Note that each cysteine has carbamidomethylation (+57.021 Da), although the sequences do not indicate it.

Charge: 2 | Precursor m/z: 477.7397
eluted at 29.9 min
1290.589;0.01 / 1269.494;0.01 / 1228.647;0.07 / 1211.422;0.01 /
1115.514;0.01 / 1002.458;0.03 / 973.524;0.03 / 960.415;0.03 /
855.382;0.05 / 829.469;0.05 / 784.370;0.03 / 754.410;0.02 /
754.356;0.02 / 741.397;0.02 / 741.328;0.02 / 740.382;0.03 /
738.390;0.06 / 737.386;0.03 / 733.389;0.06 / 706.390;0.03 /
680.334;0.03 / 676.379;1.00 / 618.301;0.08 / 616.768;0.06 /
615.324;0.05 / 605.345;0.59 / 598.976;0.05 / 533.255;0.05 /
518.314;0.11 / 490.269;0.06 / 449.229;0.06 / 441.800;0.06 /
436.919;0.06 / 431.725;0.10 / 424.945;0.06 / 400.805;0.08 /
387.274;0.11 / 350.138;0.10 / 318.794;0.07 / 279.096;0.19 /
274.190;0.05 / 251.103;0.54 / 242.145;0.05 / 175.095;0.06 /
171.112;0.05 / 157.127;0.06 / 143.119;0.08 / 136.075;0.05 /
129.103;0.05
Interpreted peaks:
274.190 → y2
387.274 → y3
518.314 → y4
605.345 → y5
676.379 → y6
279.096 → b2
350.138 → b3
251.103 → a2
136.075 → immonium Y
Top candidate: DYASMLVR (99%)
PTMs: none
Elemental formula: C41H67N11O13S
Calculated monoisotopic mass: 953.4641 Da
Error: +0.8 ppm
Bond coverage: 5 of 7

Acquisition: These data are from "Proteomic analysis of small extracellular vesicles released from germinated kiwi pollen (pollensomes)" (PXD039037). Species of origin: Actinidia chinensis. Proteolysis was carried out with trypsin. MS used: TripleTOF 6600.